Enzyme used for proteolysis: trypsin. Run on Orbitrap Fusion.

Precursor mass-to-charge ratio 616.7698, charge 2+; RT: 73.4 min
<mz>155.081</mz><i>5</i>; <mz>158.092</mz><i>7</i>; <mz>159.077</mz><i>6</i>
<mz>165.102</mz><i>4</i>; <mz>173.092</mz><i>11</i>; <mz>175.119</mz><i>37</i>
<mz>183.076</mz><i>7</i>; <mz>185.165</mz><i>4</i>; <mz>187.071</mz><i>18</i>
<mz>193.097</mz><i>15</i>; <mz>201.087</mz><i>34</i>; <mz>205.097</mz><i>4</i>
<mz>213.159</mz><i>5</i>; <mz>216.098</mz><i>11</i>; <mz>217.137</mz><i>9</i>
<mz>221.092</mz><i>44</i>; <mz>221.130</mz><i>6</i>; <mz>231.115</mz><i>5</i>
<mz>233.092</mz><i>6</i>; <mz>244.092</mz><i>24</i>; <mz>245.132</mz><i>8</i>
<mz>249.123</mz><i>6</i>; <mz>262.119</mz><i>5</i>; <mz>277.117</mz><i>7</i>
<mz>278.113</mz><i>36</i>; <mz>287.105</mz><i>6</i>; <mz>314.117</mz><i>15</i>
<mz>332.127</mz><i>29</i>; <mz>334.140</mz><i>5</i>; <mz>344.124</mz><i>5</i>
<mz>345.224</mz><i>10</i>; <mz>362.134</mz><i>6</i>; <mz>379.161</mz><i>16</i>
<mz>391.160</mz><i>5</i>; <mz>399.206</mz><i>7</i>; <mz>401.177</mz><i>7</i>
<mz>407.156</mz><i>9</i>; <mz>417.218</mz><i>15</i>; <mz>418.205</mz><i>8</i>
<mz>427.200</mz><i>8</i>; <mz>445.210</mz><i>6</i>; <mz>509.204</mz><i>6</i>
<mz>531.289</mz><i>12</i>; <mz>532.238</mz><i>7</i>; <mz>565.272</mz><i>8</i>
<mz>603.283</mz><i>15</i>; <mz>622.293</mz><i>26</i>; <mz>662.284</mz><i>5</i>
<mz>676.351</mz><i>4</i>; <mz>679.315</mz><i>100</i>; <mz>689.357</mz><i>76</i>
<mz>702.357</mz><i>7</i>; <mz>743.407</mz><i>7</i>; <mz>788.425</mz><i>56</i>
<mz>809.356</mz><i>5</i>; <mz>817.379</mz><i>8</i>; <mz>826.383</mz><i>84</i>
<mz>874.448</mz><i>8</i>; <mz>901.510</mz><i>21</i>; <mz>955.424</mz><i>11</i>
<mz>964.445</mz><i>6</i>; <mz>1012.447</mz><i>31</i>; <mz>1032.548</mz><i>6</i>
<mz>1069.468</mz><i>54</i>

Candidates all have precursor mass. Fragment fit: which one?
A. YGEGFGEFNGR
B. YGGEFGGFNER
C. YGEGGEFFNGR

(B)

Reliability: confident
Explained peaks:
679.315: y6
826.383: y7
1069.468: y10
221.092: b2
175.119: y1
278.113: b3
1012.447: y9
622.293: y5
244.092: int(NE)
187.071: int(GE)
379.161: a4
193.097: a2
955.424: y8
216.098: int(NE-CO)
407.156: b4
418.205: y3
565.272: y4
158.092: y1-NH3
277.117: int(EF)
401.177: y3-NH3
249.123: int(EF-CO)
159.077: int(GE-CO)
391.160: int(FNE)
662.284: y6-NH3
262.119: int(FN)
334.140: int(GEF)
809.356: y7-NH3
205.097: int(FG)
Likely co-fragmented peptide: EAMLVASGEIGR (2+), giving b2 201.087, b3 332.127, y3 345.224, b4 445.210, y5 531.289, y7 689.357, y8 788.425, y9 901.510, y10 1032.548